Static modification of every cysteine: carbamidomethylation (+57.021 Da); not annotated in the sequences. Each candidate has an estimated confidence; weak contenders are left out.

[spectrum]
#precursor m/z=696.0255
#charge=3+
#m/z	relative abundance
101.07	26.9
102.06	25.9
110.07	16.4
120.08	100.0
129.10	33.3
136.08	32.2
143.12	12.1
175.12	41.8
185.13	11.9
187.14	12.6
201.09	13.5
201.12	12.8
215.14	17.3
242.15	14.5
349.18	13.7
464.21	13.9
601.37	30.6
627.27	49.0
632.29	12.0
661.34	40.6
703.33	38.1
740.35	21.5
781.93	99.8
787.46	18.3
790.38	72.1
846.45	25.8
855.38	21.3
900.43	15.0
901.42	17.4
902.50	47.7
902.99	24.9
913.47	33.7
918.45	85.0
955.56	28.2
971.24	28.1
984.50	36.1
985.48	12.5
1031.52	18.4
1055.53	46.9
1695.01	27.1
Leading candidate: APEYLEPLAALQENMQIR
P(correct): 90%
Lower-ranked matches: none
Mods: none; Chemical formula: C92H148N24O29S; Theoretical neutral mass: 2085.0565 Da; Mass error: -0.9 ppm; Backbone bonds with an ion: 8 of 17; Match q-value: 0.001; Measured neutral mass: 2085.055 Da; Order not shown by the fragments: A1-E6, P7-L8, N14-I17
Identified fragments: y7 918.45; y6 790.38; b10 1055.53; y1 175.12; y5 661.34; b6 703.33; b9 984.50; b8 913.47; Y immonium 136.08; Q immonium 101.07; E immonium 102.06; y8 1031.52; y7-NH3 901.42; y7-H2O 900.43; internal-PEYLE 632.29

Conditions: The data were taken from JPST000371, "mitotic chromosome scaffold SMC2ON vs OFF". Sample from Gallus gallus. The study compares the protein composition of mitotic chromosome scaffolds from chicken cells with the condensin subunit SMC2 switched on or off. It uses SILAC labelling so that both conditions are mixed and quantified within the same runs. Mitotic chromosome scaffolds isolated from SILAC-labelled cells with SMC2 on or off, mixed, digested and analysed by LC-MS/MS with HCD on an LTQ Orbitrap Velos. The sample: material: mitotic chromosome scaffold; silac mix: SMC2 on versus SMC2 off. The proteins had been digested by trypsin. What were the spectra measured on? LTQ Orbitrap Velos.